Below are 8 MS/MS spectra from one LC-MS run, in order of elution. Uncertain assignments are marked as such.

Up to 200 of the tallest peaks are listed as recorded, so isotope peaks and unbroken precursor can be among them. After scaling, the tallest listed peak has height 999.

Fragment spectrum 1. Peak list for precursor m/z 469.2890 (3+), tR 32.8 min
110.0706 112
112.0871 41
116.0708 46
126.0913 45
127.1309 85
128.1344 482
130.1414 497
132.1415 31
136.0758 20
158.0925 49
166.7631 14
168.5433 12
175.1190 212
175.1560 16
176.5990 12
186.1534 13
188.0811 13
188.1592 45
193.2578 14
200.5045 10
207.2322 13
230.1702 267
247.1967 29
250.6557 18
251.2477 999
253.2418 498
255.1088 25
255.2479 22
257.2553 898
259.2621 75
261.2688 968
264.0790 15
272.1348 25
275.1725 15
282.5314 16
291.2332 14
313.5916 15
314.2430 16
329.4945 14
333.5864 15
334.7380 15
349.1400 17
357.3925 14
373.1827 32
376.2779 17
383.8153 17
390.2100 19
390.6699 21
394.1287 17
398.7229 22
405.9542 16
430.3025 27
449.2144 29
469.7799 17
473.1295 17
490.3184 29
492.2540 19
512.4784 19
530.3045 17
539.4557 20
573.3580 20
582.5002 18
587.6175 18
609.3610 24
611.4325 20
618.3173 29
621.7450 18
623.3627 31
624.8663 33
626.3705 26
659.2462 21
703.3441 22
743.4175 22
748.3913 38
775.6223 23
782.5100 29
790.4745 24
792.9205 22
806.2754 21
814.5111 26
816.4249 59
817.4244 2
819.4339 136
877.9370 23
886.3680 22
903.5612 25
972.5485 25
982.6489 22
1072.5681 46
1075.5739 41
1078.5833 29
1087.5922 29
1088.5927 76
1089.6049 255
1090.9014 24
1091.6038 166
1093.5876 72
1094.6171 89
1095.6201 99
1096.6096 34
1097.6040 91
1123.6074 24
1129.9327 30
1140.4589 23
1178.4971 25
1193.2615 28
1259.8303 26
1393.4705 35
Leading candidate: [TMT6plex]-K[TMT6plex]AGSTITNR
Confidence in the match: favoured, 80%
Ions assigned: imm R-NH3 = 112.0871 | reporter = 127.1309 | reporter = 128.1344 | reporter = 130.1414 | y1-NH3 = 158.0925 | y1 = 175.1190 | cleaved tag = 230.1702 | y2-NH3 = 272.1348 | y3-NH3 = 373.1827 | y3 = 390.2100 | y7 = 748.3913 | y8 = 819.4339 | b5 = 903.5612

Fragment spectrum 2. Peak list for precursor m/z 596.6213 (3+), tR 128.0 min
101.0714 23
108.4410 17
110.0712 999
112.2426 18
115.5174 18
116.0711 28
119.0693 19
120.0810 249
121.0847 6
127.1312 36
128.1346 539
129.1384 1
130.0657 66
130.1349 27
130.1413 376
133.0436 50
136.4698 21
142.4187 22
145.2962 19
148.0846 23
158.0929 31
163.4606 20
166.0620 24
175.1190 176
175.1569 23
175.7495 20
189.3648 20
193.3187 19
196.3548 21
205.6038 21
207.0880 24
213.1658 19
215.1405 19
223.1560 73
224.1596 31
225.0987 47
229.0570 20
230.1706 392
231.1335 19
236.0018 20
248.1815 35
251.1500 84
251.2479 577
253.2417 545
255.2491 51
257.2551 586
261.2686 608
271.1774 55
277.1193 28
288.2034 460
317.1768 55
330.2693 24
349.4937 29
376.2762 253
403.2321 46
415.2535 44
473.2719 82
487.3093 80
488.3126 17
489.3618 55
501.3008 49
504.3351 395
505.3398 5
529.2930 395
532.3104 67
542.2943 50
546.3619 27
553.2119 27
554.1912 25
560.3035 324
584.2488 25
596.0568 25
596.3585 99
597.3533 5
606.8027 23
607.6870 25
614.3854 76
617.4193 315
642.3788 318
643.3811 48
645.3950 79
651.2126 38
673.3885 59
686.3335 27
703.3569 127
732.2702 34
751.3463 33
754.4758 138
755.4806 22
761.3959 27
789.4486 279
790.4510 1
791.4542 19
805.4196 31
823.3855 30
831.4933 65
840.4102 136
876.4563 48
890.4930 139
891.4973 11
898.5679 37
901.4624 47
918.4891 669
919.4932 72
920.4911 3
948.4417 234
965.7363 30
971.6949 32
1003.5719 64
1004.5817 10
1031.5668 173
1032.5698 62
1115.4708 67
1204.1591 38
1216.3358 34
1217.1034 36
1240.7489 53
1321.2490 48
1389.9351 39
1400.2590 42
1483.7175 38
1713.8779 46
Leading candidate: [TMT6plex]-WGSIC[Carbamidomethyl]DHNWDIR
Confidence in the match: secure, 99%
Elemental formula: C76[13C]4H115N22[15N]O22S
Calculated mass: 1786.8412 Da
Ions assigned: imm H = 110.0712 | reporter = 127.1312 | reporter = 128.1346 | reporter = 129.1384 | reporter = 130.1349 | reporter = 130.1413 | imm C(cam) = 133.0436 | y1-NH3 = 158.0929 | y1 = 175.1190 | cleaved tag = 230.1706 | y2-NH3 = 271.1774 | y2 = 288.2034 | y3 = 403.2321 | b2 = 473.2719 | a3 = 532.3104 | b3-H2O = 542.2943 | b3 = 560.3035 | a4 = 645.3950 | b4 = 673.3885 | y5-NH3 = 686.3335 | y5 = 703.3569 | y6-NH3 = 823.3855 | y6 = 840.4102 | b6 = 948.4417 | y8 = 1115.4708
Probably co-isolated: [TMT6plex]-GQNLFEIHIQK[TMT6plex]/3 at m/z 595.69, with y1 = 376.2762 | b2 = 415.2535 | y2 = 504.3351 | b3 = 529.2930 | y3 = 617.4193 | b4 = 642.3788 | y4 = 754.4758 | b5 = 789.4486 | b6 = 918.4891 | b7 = 1031.5668

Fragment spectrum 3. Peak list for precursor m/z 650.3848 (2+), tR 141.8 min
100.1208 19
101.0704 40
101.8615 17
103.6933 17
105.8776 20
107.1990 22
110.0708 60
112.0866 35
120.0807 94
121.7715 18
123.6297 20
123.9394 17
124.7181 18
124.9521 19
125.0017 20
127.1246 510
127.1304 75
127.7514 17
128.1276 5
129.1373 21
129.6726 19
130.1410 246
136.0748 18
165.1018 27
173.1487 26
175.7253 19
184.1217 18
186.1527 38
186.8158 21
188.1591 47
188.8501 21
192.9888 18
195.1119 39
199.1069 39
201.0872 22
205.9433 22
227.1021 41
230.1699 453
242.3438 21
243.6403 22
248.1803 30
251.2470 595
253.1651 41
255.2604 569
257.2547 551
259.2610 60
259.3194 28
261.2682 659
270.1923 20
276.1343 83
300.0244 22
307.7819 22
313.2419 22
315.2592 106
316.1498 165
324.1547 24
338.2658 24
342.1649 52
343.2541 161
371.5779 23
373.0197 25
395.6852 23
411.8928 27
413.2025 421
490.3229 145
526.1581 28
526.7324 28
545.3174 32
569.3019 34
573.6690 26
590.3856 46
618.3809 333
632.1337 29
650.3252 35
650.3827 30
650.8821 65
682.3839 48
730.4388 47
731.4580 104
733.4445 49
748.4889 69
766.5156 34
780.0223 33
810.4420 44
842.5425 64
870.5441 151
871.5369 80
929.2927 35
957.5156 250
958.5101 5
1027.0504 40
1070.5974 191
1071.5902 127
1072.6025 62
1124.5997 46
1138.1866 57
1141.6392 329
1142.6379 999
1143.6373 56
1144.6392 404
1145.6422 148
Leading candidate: [TMT6plex]-LFQLRPPEA
Confidence in the match: secure, 99%
Elemental formula: C58[13C]4H99N14[15N]O15
Calculated mass: 1298.7550 Da
Ions assigned: imm Q = 101.0704 | imm R-NH3 = 112.0866 | imm F = 120.0807 | reporter = 127.1246 | reporter = 127.1304 | reporter = 128.1276 | reporter = 129.1373 | reporter = 130.1410 | y2-H2O = 201.0872 | cleaved tag = 230.1699 | a1 = 315.2592 | y3 = 316.1498 | int. PPE = 324.1547 | b1 = 343.2541 | y4 = 413.2025 | b2 = 490.3229 | int. FQLR = 545.3174 | y5 = 569.3019 | a3 = 590.3856 | b3 = 618.3809 | precursor^2+ = 650.3827 | y6 = 682.3839 | b4 = 731.4580 | y7 = 810.4420 | b5-NH3 = 870.5441 | y8 = 957.5156

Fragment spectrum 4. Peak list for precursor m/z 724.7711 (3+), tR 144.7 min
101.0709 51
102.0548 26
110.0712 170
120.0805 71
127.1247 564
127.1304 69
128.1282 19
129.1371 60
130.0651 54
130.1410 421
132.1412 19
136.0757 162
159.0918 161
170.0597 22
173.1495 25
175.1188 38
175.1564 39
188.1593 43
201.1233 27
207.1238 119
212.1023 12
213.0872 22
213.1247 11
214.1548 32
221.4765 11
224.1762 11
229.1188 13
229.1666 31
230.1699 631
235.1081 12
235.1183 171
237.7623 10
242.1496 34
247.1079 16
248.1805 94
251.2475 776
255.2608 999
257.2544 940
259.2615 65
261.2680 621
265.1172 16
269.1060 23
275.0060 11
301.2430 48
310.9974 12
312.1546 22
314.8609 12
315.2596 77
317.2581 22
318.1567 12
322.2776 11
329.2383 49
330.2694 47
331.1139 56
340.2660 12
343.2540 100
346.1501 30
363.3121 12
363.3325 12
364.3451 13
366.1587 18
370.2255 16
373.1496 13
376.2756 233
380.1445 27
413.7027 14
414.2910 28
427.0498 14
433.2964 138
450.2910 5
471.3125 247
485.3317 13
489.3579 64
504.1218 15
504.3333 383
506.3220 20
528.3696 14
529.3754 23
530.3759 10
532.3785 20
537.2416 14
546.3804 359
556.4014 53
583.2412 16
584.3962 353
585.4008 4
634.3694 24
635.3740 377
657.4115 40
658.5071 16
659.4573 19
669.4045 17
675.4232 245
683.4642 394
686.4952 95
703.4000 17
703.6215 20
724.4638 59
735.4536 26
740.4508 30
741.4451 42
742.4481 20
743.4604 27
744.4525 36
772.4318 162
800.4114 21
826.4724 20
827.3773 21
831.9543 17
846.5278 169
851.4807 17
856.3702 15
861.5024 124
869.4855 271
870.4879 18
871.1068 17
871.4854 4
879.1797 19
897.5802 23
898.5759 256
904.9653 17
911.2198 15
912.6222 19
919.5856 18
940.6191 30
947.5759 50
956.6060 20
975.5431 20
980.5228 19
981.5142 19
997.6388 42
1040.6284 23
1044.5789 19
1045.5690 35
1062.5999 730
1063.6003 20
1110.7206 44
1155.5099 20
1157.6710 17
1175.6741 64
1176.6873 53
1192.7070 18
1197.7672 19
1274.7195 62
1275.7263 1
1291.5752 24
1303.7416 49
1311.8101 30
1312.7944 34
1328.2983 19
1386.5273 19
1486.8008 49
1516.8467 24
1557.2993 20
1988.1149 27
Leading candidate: [TMT6plex]-VK[TMT6plex]PDVISNWEGLK[TMT6plex]
Confidence in the match: secure, 99%
Elemental formula: C92[13C]12H169N20[15N]3O26
Calculated mass: 2171.2923 Da
Ions assigned: imm E = 102.0548 | reporter = 127.1247 | reporter = 127.1304 | reporter = 128.1282 | reporter = 129.1371 | reporter = 130.1410 | imm W = 159.0918 | cleaved tag = 230.1699 | a1 = 301.2430 | b1 = 329.2383 | y1 = 376.2756 | y2 = 489.3579 | y3-H2O = 528.3696 | y3 = 546.3804 | y4-H2O = 657.4115 | a2 = 658.5071 | y4 = 675.4232 | b2 = 686.4952 | y5 = 861.5024 | b4 = 898.5759 | y6 = 975.5431 | b5 = 997.6388 | y7-H2O = 1044.5789 | b6 = 1110.7206 | y8 = 1175.6741 | y8 M+1 = 1176.6873 | b7 = 1197.7672 | y9 = 1274.7195 | y9 M+1 = 1275.7263 | b8 = 1311.8101 | y11 = 1486.8008

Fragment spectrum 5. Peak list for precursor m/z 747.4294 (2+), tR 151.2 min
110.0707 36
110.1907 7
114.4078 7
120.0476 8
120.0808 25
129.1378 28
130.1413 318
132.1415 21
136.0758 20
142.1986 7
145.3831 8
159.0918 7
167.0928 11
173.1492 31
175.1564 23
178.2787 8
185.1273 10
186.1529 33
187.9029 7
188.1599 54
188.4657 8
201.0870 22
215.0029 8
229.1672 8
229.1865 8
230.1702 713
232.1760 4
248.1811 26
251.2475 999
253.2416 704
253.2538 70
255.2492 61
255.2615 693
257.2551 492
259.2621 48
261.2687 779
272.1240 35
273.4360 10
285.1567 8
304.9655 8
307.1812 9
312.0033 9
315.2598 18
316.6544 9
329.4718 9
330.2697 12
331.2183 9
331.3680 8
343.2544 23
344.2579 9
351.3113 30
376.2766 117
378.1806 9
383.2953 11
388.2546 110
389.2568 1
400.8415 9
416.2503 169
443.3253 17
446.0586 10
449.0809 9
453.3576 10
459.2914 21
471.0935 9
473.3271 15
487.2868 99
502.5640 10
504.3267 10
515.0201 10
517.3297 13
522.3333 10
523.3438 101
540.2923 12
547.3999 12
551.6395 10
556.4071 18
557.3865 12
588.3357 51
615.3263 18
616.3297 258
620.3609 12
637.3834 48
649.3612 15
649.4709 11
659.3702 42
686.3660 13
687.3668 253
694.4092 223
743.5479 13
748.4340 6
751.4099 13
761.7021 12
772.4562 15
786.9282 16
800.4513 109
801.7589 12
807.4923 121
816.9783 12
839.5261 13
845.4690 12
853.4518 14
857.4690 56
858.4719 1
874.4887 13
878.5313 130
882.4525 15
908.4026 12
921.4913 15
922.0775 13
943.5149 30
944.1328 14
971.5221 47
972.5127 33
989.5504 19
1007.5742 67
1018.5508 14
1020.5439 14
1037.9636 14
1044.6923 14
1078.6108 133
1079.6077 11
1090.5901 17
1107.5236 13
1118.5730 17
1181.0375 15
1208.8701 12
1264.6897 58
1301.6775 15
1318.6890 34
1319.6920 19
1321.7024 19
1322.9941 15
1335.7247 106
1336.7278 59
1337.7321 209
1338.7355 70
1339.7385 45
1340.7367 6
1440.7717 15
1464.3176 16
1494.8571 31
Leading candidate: [TMT6plex]-WAEAIGNFK[TMT6plex]
Confidence in the match: secure, 99%
Elemental formula: C65[13C]8H110N14[15N]2O17
Calculated mass: 1492.8444 Da
Ions assigned: imm F = 120.0808 | reporter = 129.1378 | reporter = 130.1413 | imm W = 159.0918 | cleaved tag = 230.1702 | int. AEA = 272.1240 | int. IGN = 285.1567 | y1 = 376.2766 | a1 = 388.2546 | a1 M+1 = 389.2568 | b1 = 416.2503 | a2 = 459.2914 | b2 = 487.2868 | y2 = 523.3438 | a3 = 588.3357 | b3 = 616.3297 | y3-NH3 = 620.3609 | y3 = 637.3834 | a4 = 659.3702 | b4 = 687.3668 | y4 = 694.4092 | a5 = 772.4562 | b5 = 800.4513 | y5 = 807.4923 | b6 = 857.4690 | b6 M+1 = 858.4719 | y6 = 878.5313 | a7 = 943.5149 | b7 = 971.5221 | y7 = 1007.5742 | y8 = 1078.6108 | y8 M+1 = 1079.6077

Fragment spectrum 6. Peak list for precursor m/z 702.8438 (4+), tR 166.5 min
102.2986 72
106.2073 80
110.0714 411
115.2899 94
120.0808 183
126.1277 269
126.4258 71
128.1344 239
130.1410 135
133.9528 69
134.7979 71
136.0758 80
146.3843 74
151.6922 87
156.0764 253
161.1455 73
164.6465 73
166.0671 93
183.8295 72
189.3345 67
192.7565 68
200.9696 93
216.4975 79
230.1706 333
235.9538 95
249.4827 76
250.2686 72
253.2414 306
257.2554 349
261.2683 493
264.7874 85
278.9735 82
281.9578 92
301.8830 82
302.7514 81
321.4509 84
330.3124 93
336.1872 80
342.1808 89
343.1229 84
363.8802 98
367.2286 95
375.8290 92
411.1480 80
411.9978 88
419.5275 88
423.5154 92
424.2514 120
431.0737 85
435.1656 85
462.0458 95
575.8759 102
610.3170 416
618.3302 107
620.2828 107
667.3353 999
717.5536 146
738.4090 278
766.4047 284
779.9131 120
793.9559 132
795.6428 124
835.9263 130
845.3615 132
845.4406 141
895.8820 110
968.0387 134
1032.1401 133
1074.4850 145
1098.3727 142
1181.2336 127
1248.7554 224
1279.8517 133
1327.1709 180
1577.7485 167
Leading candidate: [TMT6plex]-HGADGVPPFYIHTMSTFTGFM[Oxidation]LH
Confidence in the match: favoured, 80%
Lower-ranked matches: [TMT6plex]-HGADGVPPFYIHTM[Oxidation]STFTGFMLH (outside chance, 5%)
The site of the modification is ambiguous.
Ions assigned (first sequence): imm H = 110.0714 | imm F = 120.0808 | reporter = 126.1277 | reporter = 128.1344 | reporter = 130.1410 | imm Y = 136.0758 | y1 = 156.0764 | cleaved tag = 230.1706 | int. PPF = 342.1808 | b1 = 367.2286 | b2 = 424.2514 | b4 = 610.3170 | int. PPFYI = 618.3302 | y5 = 620.2828 | b5 = 667.3353 | a6 = 738.4090 | b6 = 766.4047 | b7-H2O = 845.4406

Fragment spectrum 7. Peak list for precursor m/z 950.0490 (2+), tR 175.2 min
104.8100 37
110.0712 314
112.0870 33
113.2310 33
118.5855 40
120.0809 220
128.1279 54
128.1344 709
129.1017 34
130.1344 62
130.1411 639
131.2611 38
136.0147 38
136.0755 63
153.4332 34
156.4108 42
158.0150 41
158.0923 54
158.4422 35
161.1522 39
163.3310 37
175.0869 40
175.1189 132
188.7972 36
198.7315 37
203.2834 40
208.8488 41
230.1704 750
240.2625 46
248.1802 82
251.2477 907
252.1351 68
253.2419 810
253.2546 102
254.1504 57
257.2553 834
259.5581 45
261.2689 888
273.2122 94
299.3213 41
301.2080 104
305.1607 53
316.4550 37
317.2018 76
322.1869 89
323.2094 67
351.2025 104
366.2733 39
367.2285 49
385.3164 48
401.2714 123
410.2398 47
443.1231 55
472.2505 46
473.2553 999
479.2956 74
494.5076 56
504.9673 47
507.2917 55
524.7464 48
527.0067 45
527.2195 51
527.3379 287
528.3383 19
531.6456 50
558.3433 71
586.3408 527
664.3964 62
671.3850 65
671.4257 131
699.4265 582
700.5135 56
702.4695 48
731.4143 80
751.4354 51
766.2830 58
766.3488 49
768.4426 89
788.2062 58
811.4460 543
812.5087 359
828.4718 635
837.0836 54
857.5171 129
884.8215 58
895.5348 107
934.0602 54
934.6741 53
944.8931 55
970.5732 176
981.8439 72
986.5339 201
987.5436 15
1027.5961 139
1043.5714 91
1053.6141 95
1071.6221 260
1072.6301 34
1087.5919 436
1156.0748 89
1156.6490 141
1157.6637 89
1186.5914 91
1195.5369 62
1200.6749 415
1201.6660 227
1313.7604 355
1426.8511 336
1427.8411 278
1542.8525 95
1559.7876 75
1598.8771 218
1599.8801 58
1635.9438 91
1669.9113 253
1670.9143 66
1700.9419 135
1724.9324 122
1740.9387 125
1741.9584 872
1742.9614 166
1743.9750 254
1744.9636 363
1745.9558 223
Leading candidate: [TMT6plex]-AGDLILTGTPPGVGVFR
Confidence in the match: secure, 99%
Elemental formula: C84[13C]4H144N21[15N]O24
Calculated mass: 1898.0828 Da
Ions assigned: imm R-NH3 = 112.0870 | imm F = 120.0809 | reporter = 128.1279 | reporter = 128.1344 | reporter = 130.1344 | reporter = 130.1411 | y1-NH3 = 158.0923 | y1 = 175.1189 | cleaved tag = 230.1704 | int. PPG = 252.1351 | int. PGV = 254.1504 | a1 = 273.2122 | b1 = 301.2080 | y2-NH3 = 305.1607 | y2 = 322.1869 | int. PPGV = 351.2025 | int. PGVGV = 410.2398 | b3 = 473.2553 | int. PPGVGV = 507.2917 | a4 = 558.3433 | b4 = 586.3408 | a5 = 671.4257 | b5 = 699.4265 | y7 = 731.4143 | y8-NH3 = 811.4460 | b6 = 812.5087 | y8 = 828.4718 | b7-H2O = 895.5348 | b8 = 970.5732 | y10 = 986.5339 | y10 M+1 = 987.5436 | b9-H2O = 1053.6141 | b9 = 1071.6221 | b9 M+1 = 1072.6301 | y11 = 1087.5919 | y12 = 1200.6749 | y13 = 1313.7604 | y14 = 1426.8511 | y16 = 1598.8771 | y16 M+1 = 1599.8801

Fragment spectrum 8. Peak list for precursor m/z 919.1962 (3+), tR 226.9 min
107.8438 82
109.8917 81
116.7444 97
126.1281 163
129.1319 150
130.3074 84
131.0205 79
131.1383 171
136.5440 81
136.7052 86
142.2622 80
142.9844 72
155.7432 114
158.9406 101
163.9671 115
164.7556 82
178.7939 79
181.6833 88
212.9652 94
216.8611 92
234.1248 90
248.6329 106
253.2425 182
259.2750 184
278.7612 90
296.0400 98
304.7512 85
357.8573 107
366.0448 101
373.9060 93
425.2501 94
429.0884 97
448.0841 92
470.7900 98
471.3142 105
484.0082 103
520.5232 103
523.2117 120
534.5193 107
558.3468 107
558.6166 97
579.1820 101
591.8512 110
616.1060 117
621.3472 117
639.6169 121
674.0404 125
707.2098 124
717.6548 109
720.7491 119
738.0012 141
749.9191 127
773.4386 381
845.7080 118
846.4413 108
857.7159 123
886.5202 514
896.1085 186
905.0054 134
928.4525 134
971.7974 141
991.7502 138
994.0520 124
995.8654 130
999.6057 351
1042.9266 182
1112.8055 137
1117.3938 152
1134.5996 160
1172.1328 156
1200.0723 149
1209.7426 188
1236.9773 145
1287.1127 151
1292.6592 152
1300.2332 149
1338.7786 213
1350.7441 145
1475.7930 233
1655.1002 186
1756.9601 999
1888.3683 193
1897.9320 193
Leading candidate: [TMT6plex]-QLSQSLLPAIVELAEDTK[TMT6plex]WR
Confidence in the match: probable, 90%
Elemental formula: C119[13C]8H209N29[15N]2O36
Calculated mass: 2754.5686 Da
Ions assigned: reporter = 126.1281 | reporter = 129.1319 | reporter = 131.1383 | b2 = 471.3142 | b3 = 558.3468 | b5 = 773.4386 | b6 = 886.5202 | b7 = 999.6057 | y7 = 1134.5996 | y10 = 1475.7930 | y13 = 1756.9601

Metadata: Species sampled: Mytilus galloprovincialis. Sample details: run type: fraction series; material: gills; mixed conditions: control, solvent control (acetone) and TDCPP 10 µg/L at 7 and 28 days; extract: high pH reversed-phase peptide fraction; fraction: fraction 7. Digestion of the proteins employed trypsin. Instrument of acquisition: LTQ Orbitrap Elite.